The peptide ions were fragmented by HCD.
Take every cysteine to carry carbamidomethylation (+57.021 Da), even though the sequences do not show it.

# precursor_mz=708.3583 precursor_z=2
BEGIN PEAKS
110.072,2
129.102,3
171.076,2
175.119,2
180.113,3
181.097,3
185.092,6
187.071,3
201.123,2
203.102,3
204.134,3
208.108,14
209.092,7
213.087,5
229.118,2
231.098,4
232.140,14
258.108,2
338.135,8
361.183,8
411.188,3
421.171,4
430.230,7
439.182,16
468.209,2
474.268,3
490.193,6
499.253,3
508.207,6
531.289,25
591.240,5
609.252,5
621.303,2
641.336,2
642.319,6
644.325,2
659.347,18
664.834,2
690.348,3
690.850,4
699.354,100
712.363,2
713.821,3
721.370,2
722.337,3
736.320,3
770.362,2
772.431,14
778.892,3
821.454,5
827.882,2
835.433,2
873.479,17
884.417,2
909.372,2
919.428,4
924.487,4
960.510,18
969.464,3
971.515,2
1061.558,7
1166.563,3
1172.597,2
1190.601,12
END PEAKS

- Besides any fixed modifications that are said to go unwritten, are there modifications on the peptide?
  No reportable modification.

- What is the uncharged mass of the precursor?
  The m/z less the proton mass (1.00728), all multiplied by 2, is 1414.702 Da.

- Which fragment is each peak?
  175.119: y1
232.140: y2
361.183: y3
474.268: y4
531.289: y5
659.347: y6
772.431: y7
873.479: y8
960.510: y9
1061.558: y10
1190.601: y11
644.325: y12 2+
641.336: y6-H2O
642.319: y6-NH3
1172.597: y11-H2O
208.108: b2-H2O
209.092: b2-NH3
338.135: b3-NH3
439.182: b4-NH3
1166.563: b11-H2O
699.354: p-H2O 2+
187.071: int EG
203.102: int ET-CO
213.087: int ET-H2O
231.098: int ET
430.230: int STLQ

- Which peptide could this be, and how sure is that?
  QPETSTLQGLEGR
Certainty: 99%

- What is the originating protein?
  Centrosomal protein 43 (CEP43, O95684), residues 95 to 107.

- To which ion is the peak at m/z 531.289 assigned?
  Identity of m/z 531.289: y5 - the last 5 residues (GLEGR), charge 1+.

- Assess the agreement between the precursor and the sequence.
  With a calculated m/z of 708.3599, the error comes to -2.2 ppm.

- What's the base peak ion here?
  Identity of m/z 699.354: p-H2O 2+ - the whole peptide after loss of water.